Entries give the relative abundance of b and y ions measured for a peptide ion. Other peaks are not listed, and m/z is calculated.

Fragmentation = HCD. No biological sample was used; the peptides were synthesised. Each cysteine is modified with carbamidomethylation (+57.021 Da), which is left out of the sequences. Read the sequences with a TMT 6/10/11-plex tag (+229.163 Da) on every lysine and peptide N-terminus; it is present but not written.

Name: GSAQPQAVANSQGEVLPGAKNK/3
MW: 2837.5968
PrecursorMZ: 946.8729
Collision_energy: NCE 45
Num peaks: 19
287.192 40 b1
374.224 130 b2
376.276 70 y1
445.261 280 b3
490.319 60 y2
536.848 100 y6^2+
573.319 999 b4
593.390 10 y7^2+
670.372 30 b5
798.431 210 b6
847.577 40 y3
869.468 240 b7
900.523 10 y13^2+
968.536 110 b8
975.635 40 y5
1039.573 50 b9
1072.688 260 y6
1153.616 30 b10
1185.772 40 y7

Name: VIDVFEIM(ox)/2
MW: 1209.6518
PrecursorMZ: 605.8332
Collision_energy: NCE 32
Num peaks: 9
166.053 509 y1
279.137 250 y2
329.239 50 b1
442.323 40 b2
557.350 250 b3
656.418 450 b4
803.486 360 b5
932.529 999 b6
1045.613 150 b7

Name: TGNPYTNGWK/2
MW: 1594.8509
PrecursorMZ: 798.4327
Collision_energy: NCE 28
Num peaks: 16
331.218 310 b1
376.276 509 y1
388.239 200 b2
502.282 999 b3
562.355 120 y2
599.335 80 b4
619.377 280 y3
733.419 300 y4
762.398 230 b5
834.467 270 y5
863.446 120 b6
977.489 160 b7
997.530 90 y6
1094.583 719 y7
1208.626 70 y8
1265.648 240 y9

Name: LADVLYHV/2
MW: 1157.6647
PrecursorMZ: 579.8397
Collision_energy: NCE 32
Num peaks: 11
255.145 999 y2
343.254 50 b1
414.291 30 b2
418.208 150 y3
521.300 330 b7^2+
529.318 340 b3
531.293 30 y4
628.387 380 b4
630.361 40 y5
741.471 779 b5
904.534 699 b6

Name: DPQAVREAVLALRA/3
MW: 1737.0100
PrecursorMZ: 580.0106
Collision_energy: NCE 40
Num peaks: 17
246.156 67 y2
359.240 200 y3
430.277 266 y4
448.761 133 b6^2+
499.809 67 y9^2+
513.282 266 b7^2+
543.361 400 y5
548.801 266 b8^2+
598.335 733 b9^2+
641.346 733 b4
642.430 333 y6
654.877 799 b10^2+
690.396 999 b11^2+
713.467 400 y7
740.414 133 b5
746.938 133 b12^2+
842.509 466 y8

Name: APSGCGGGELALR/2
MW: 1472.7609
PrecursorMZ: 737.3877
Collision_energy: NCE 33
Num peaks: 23
175.119 290 y1
288.203 40 y2
301.207 999 b1
359.240 40 y3
398.260 30 b2
472.324 200 y4
485.292 30 b3
542.314 30 b4
587.288 140 y12^2+
658.388 10 y6
715.410 40 y7
759.366 30 b6
772.431 90 y8
816.387 50 b7
873.409 60 b8
932.462 30 y9
989.483 80 y10
1002.451 240 b9
1076.515 120 y11
1115.535 80 b10
1173.568 979 y12
1186.572 120 b11
1299.656 80 b12

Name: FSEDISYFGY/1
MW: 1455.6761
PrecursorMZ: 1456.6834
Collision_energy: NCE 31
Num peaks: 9
377.239 130 b1
464.271 70 b2
593.313 130 b3
708.340 999 b4
821.424 270 b5
908.456 370 b6
1071.520 150 b7
1218.588 50 b8
1275.609 20 b9

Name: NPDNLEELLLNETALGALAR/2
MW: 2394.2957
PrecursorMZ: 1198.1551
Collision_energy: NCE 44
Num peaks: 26
175.119 400 y1
246.156 70 y2
344.213 999 b1
359.240 50 y3
430.277 60 y4
441.266 110 b2
487.299 120 y5
556.293 500 b3
600.383 80 y6
670.336 380 b4
671.420 80 y7
772.468 210 y8
783.420 190 b5
901.510 70 y9
912.462 190 b6
1015.553 110 y10
1041.505 390 b7
1128.637 110 y11
1154.589 150 b8
1241.721 80 y12
1267.673 60 b9
1354.805 100 y13
1483.848 70 y14
1612.891 40 y15
1725.974 20 y16
1840.017 40 y17

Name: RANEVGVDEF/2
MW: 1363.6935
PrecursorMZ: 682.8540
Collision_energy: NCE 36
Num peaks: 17
166.086 110 y1
295.129 10 y2
386.271 20 b1
400.235 60 b5^2+
410.156 10 y3
428.746 210 b6^2+
478.280 120 b7^2+
535.793 999 b8^2+
566.246 10 y5
571.351 20 b3
600.315 230 b9^2+
700.394 100 b4
799.462 40 b5
856.484 110 b6
955.552 50 b7
1070.579 110 b8
1199.622 10 b9

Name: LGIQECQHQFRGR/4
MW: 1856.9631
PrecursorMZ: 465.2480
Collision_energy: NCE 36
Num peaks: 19
175.119 140 y1
232.140 60 y2
267.481 20 y6^3+
268.159 20 y4^2+
332.188 50 y5^2+
343.254 180 b1
363.510 20 y8^3+
400.276 999 b2
400.717 210 y6^2+
464.747 160 y7^2+
513.360 440 b3
535.310 20 y4
544.762 320 y8^2+
609.283 280 y9^2+
641.418 110 b4
663.369 20 y5
673.313 100 y10^2+
770.461 40 b5
800.427 10 y6

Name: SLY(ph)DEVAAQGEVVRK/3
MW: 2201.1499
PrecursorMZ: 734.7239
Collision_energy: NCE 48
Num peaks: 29
266.692 30 y2^2+
316.226 20 y3^2+
317.202 759 b1
365.760 120 y4^2+
376.276 999 y1
430.286 480 b2
458.793 70 y6^2+
522.822 40 y7^2+
532.377 60 y2
558.340 70 y8^2+
593.859 70 y9^2+
631.445 40 y3
643.393 50 y10^2+
673.316 250 b3
707.914 50 y11^2+
730.514 80 y4
765.428 30 y12^2+
788.343 759 b4
859.556 40 y5
916.578 120 y6
917.385 619 b5
1016.454 140 b6
1044.636 80 y7
1087.491 80 b7
1115.673 120 y8
1158.528 20 b8
1186.711 160 y9
1285.779 50 y10
1529.849 40 y12